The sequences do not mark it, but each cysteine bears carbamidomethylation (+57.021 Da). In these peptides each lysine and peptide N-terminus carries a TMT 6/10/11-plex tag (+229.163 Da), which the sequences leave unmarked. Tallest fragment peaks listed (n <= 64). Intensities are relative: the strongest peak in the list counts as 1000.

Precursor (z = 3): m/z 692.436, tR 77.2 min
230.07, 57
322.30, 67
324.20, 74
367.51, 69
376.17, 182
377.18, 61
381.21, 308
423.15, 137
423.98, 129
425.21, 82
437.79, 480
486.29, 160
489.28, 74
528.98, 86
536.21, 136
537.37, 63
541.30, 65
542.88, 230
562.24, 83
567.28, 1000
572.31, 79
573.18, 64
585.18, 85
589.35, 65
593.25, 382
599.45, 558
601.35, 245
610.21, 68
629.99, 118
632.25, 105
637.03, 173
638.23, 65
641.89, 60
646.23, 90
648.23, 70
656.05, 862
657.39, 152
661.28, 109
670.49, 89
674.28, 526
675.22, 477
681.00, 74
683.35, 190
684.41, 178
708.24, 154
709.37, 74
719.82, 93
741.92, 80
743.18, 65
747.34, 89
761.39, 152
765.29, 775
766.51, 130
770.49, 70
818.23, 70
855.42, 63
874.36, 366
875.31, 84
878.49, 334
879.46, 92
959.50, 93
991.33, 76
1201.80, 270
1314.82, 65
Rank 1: LLHPALPLLLGATLTFR
Reliability: 0.99
Formula: C97[13C]4H168N23[15N]O22 | Calculated monoisotopic mass: 2074.2870 Da | Species: Homo sapiens
Annotated peaks: y3 (423.15) | y4 (536.21) | y6 (708.24) | y7 (765.29) | y8 (878.49) | y11++ (601.35) | y12 (1314.82) | y14++ (741.92) | b3 (593.25) | b5 (761.39) | b5++ (381.21) | b6 (874.36) | b6++ (437.79) | b7++ (486.29) | b8++ (542.88) | b9++ (599.45) | b10++ (656.05) | b12++ (719.82) | b13++ (770.49) | y7-H2O (747.34) | y4 iso1 (537.37) | y6 iso1 (709.37) | b6 iso1 (875.31) | y8 iso1 (879.46)

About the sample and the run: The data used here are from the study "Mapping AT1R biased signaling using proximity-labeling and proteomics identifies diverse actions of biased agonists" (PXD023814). The sample was taken from Homo sapiens. Doxycycline-induced AT1R-APEX cells, biotin-phenol/H2O2 labeling, TCA precipitation, streptavidin enrichment, LysC/trypsin on-bead digestion, SL-TMT labeling and pooling, Sep-Pak C18; Orbitrap Fusion / Fusion Lumos LC-MS/MS. The sample: material: cells (streptavidin-enriched proximity-labeled proteins); genotype: doxycycline-inducible AT1R-APEX overexpression; extract: biotin-streptavidin enrichment; method: TMT multiplexed labeling, Orbitrap. Proteins were subjected to digestion with trypsin. Fragmentation: CID. Expect fragment mass errors of up to 0.5 m/z.